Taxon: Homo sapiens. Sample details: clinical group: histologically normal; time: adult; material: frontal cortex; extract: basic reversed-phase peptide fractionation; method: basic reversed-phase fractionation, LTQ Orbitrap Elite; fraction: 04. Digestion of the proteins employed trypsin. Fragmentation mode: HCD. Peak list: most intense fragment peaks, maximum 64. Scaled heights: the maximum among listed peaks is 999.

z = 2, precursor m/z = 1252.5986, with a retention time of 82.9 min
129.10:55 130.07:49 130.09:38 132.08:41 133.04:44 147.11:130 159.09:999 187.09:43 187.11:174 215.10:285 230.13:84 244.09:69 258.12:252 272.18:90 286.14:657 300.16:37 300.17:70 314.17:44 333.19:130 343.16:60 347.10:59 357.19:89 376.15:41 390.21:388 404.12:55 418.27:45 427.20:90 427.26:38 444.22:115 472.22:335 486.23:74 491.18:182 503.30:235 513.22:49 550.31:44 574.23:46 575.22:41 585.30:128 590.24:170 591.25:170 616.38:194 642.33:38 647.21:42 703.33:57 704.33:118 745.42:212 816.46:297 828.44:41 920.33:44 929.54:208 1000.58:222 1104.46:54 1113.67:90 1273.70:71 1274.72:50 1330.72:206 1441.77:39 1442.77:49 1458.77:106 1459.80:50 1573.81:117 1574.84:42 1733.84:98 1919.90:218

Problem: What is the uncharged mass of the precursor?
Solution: The value is 2503.183 Da, the product of (m/z − 1.00728) and 2.

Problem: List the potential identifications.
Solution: DVAWLGEC[+57.0215]DQGC[+57.0215]LALAELLGWK - confident, 99%

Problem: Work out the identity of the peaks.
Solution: 147.11 y1; 333.19 y2; 390.21 y3; 503.30 y4; 616.38 y5; 745.42 y6; 816.46 y7; 929.54 y8; 1000.58 y9; 1113.67 y10; 1273.70 y11; 1330.72 y12; 1458.77 y13; 1573.81 y14; 1733.84 y15; 1919.90 y17; 215.10 b2; 286.14 b3; 472.22 b4; 585.30 b5; 642.33 b6; 129.10 y1-H2O; 130.09 y1-NH3; 187.11 a2; 444.22 a4; 230.13 int AW-CO; 244.09 int DQ; 258.12 int AW; 272.18 int WL-CO; 300.16 int LGE; 300.17 int WL; 314.17 int LAE; 347.10 int GEC[+57.0215]; 357.19 int VAW; 404.12 int C[+57.0215]DQ; 427.26 int LAEL; 486.23 int WLGE; 133.04 Imm-C(cam); 159.09 Imm-W

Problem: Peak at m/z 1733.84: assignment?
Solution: You are looking at y15 at m/z 1733.84, which corresponds to the last 15 residues (CDQGCLALAELLGWK), charge 1+.

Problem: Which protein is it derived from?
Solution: NAD-dependent protein deacetylase sirtuin-2 (SIRT2, Q8IXJ6), residues 317 to 338.

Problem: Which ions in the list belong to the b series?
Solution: b2, b3, b4, b5 and b6.